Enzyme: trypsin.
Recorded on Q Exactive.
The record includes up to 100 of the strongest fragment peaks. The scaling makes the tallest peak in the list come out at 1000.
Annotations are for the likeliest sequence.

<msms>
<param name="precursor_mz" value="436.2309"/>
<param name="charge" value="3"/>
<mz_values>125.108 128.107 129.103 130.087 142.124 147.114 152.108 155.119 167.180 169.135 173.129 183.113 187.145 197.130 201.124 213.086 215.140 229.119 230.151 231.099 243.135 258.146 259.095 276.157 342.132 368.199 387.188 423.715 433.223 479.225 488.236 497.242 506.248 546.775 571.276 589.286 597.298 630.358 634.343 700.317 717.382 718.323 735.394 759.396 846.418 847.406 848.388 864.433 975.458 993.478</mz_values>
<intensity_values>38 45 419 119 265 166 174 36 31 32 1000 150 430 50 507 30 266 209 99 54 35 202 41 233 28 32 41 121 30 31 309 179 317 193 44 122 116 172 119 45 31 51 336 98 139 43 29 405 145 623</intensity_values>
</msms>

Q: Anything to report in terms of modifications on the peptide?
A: No reportable modification.

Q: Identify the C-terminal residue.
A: Residue: lysine (K).

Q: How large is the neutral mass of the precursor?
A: Take the m/z, subtract 1.00728, multiply what remains by 3, and you get 1305.671 Da.

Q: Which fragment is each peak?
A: {"147.114": "y1 +K", "276.157": "y2 +E", "506.248": "y4 +TE", "634.343": "y5 +K", "735.394": "y6 +T", "368.199": "y6²⁺", "864.433": "y7 +E", "993.478": "y8 +E", "497.242": "y8²⁺", "546.775": "y9²⁺ +V", "597.298": "y10²⁺ +T", "215.140": "b2 +LT", "129.103": "y1-H2O", "130.087": "y1-NH3", "258.146": "y2-H2O", "387.188": "y3-H2O", "488.236": "y4-H2O", "717.382": "y6-H2O", "846.418": "y7-H2O", "847.406": "y7-NH3", "423.715": "y7-H2O²⁺", "975.458": "y8-H2O", "197.130": "b2-H2O", "187.145": "a2", "173.129": "internal TV-CO", "183.113": "internal TV-H2O", "201.124": "internal TV", "213.086": "internal ET-H2O", "229.119": "internal VE", "230.151": "internal TK", "231.099": "internal ET", "259.095": "internal EE"}

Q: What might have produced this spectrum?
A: LTVEETKTEEK
Match confidence: very strong, 99%
Competing matches: none close

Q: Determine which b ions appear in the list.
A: b2.